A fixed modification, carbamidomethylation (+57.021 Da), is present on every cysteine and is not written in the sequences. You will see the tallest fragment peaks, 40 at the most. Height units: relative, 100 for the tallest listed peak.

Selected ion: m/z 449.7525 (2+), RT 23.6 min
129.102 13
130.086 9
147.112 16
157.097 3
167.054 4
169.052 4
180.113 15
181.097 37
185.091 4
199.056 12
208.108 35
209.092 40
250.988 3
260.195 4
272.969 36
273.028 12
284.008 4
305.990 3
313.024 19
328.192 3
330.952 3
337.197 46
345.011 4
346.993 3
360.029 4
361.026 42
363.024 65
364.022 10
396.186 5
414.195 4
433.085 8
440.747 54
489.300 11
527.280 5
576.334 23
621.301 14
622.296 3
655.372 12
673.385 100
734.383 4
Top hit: QPPSGTALK [very strong, 99%]
Calculated mass: 897.4920 Da | Mass error: -1.7 ppm | Share of listed intensity explained: 57% | Source protein: Homeobox protein Hox-D4 (HOXD4, P09016) | Location: 120-128 | Residues whose order the peaks leave open: Q1-P2, G5-A7
Fragment assignments: 129.102: y1-H2O, 130.086: y1-NH3, 147.112: y1, 157.097: internal PS-CO, 185.091: internal PS, 208.108: b2-H2O, 209.092: b2-NH3, 260.195: y2, 328.192: y7-H2O++, 337.197: y7++, 414.195: internal PSGTA, 440.747: precursor-H2O++, 489.300: y5, 527.280: internal PSGTAL, 576.334: y6, 621.301: b7-H2O, 655.372: y7-H2O, 673.385: y7, 734.383: b8-H2O

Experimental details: Sample organism: Homo sapiens. Protease used: trypsin. Dissociation method: HCD.